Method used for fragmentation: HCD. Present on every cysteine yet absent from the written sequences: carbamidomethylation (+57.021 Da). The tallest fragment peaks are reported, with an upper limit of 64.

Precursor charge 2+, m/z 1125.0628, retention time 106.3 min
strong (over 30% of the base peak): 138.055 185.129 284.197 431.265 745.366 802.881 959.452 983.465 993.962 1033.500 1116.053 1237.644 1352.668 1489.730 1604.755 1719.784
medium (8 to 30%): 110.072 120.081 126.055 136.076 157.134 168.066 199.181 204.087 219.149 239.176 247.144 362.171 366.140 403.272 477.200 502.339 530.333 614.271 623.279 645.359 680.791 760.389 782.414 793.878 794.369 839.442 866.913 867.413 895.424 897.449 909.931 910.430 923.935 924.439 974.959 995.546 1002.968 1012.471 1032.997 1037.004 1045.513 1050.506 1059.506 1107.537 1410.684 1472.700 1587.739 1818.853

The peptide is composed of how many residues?
Peptide length = 22 residues.

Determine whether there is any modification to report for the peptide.
Yes, the following: deamidation on N7.

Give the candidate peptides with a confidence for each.
1. ALVFVDN(+0.98)HDNQRGHGAGGASIL	secure, 99%

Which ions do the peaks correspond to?
Imm-H at 110.07, Imm-F at 120.08, a2 at 157.13, b2 at 185.13, internal VF-CO at 219.15, internal VF at 247.14, b3 at 284.20, internal FVD at 362.17, a4 at 403.27, b4 at 431.27, internal FVDN(+0.98) at 477.20, a5 at 502.34, b5 at 530.33, b6 at 645.36, y15 2+ at 745.37, b7 at 760.39, y9 at 782.41, b14-H2O 2+ at 793.88, b14-NH3 2+ at 794.37, b14 2+ at 802.88, y10 at 839.44, b16 2+ at 866.91, b16 2+ iso1 at 867.41, b17 2+ at 895.42, b8 at 897.45, y18 2+ at 909.93, y18 2+ iso1 at 910.43, b18 2+ at 923.94, b18 2+ iso1 at 924.44, b19 2+ at 959.45, y19-NH3 2+ at 974.96, y19 2+ at 983.47, b20-H2O 2+ at 993.96, y11 at 995.55, b20 2+ at 1002.97, b9 at 1012.47, y20 2+ at 1033.00, y20 2+ iso1 at 1033.50, b21-H2O 2+ at 1050.51, b21 2+ at 1059.51, prec-H2O 2+ at 1116.05, y13 at 1237.64, y14 at 1352.67, b12 at 1410.68, y15-NH3 at 1472.70, y15 at 1489.73, b14-NH3 at 1587.74, b14 at 1604.76, y17 at 1719.78, y18 at 1818.85

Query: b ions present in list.
b2, b3, b4, b5, b6, b7, b8, b9, b12, b14, b16, b17, b18, b19, b20 and b21.